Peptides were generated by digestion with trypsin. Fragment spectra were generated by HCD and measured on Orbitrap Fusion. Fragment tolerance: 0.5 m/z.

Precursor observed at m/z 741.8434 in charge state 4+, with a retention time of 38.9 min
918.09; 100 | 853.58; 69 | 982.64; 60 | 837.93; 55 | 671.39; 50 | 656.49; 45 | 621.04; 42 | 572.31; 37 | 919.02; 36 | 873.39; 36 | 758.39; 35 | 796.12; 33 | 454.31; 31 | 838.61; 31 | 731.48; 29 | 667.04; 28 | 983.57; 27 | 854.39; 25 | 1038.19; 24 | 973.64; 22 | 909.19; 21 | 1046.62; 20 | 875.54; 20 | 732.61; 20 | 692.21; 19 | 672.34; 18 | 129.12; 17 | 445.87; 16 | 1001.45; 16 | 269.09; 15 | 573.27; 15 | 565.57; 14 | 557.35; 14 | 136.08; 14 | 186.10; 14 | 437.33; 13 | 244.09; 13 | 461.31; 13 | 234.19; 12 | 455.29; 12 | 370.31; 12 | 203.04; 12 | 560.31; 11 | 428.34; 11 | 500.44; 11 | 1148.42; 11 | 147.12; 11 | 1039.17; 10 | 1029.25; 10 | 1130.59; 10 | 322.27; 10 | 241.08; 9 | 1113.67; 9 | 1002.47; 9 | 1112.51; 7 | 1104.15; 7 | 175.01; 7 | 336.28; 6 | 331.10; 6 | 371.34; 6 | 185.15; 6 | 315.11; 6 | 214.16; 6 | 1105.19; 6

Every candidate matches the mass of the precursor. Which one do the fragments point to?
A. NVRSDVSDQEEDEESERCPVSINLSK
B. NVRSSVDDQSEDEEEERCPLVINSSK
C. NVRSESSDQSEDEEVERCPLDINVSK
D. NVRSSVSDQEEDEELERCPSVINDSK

NVRSDVSDQEEDEESERCPVSINLSK (A). Matched b and y fragment ions: 24 for A, 18 for B, 11 for C and 11 for D.

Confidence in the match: 99%
Assignments:
y1: 147.12
y2: 234.19
y4: 461.31
y6++: 331.10
y12++: 667.04
y13++: 731.48
y14++: 796.12
y15++: 853.58
y17++: 982.64
y18++: 1046.62
y19++: 1104.15
b2: 214.16
b3: 370.31
b5: 572.31
b6: 671.39
b6++: 336.28
b7: 758.39
b8: 873.39
b8++: 437.33
b9: 1001.45
b10: 1130.59
y1-H2O: 129.12
y5-NH3: 557.35
b10-H2O: 1112.51
a2 or b3++: 186.10
y16++ or y24+++: 918.09
b5 13C: 573.27
b6 13C: 672.34
b9 13C: 1002.47